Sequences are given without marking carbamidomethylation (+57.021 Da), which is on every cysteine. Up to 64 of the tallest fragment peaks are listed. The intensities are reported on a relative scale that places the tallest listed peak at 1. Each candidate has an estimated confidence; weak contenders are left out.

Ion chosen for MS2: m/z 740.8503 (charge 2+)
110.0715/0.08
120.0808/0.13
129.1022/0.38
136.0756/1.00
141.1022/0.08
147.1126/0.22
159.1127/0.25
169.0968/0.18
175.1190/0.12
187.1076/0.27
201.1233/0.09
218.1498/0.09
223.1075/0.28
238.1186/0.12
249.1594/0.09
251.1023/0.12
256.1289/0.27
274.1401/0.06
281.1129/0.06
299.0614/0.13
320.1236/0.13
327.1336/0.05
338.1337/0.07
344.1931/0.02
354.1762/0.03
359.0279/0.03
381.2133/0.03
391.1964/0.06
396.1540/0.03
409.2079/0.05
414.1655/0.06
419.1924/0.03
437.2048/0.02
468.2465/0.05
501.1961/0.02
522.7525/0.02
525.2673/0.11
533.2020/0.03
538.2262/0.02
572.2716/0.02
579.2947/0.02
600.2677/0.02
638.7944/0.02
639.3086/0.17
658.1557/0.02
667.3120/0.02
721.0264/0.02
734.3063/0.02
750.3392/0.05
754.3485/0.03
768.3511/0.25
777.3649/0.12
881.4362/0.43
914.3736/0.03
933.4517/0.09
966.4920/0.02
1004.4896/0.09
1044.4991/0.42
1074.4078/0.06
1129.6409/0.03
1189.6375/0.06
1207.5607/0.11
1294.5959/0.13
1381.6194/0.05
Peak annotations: y1 +K (147.1126) | y2 +A (218.1498) | y3 +Y (381.2133) | y4 +S (468.2465) | y5 +G (525.2673) | y6 +N (639.3086) | y7 +E (768.3511) | y8 +I (881.4362) | y9 +Y (1044.4991) | y9(2+) (522.7525) | y10 +Y (1207.5607) | y11 +S (1294.5959) | y12 +S (1381.6194) | b2 +VS (187.1076) | b3 +S (274.1401) | b4 +Y (437.2048) | b5 +Y (600.2677) | y1-H2O (129.1022) | y2-NH3 (201.1233) | y7-H2O (750.3392) | y11-H2O(2+) (638.7944) | b2-H2O (169.0968) | b3-H2O (256.1289) | b4-H2O (419.1924) | a2 (159.1127) | a4 (409.2079) | a5 (572.2716) | int SY-CO (223.1075) | int SY (251.1023) | int SSY-H2O (320.1236) | int YY (327.1336) | int SSY (338.1337) | int SYY-H2O (396.1540) | int SYY (414.1655) | int SSYY (501.1961) | immonium Y (136.0756)
Best candidate: VSSYYIENGSYAK
Match probability: 0.99
Formula: C67H97N15O23 | Calculated monoisotopic mass: 1479.6882 Da | Intensity explained: 78% | Measured neutral mass: 1479.686 Da | Order not fixed by the main ion series: none

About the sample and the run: Digestion of the proteins employed trypsin. Note that the instrument was Q Exactive HF.